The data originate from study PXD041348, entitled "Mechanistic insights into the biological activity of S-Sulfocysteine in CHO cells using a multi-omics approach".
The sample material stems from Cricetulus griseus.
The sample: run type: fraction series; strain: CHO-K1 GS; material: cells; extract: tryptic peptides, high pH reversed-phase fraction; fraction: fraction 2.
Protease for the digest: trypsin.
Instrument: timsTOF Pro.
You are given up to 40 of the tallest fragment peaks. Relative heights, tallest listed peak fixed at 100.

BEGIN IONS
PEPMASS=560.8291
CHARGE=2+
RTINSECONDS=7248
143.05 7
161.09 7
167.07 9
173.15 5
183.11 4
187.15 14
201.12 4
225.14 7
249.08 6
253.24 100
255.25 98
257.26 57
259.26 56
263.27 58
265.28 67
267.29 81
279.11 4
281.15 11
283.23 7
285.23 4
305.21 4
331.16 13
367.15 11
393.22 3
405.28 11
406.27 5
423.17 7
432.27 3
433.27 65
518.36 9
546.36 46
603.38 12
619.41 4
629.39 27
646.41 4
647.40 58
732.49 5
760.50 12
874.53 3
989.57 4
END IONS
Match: (tmtpro)-QITINDL [more likely than not, 70%]; or (tmtpro)-QITLNDL [less likely, 25%]
Matched peaks for the first candidate:
305.21  whole tag
405.28  a1
433.27  b1
518.36  a2
546.36  b2
619.41  a3
629.39  b3-18
647.40  b3
874.53  b5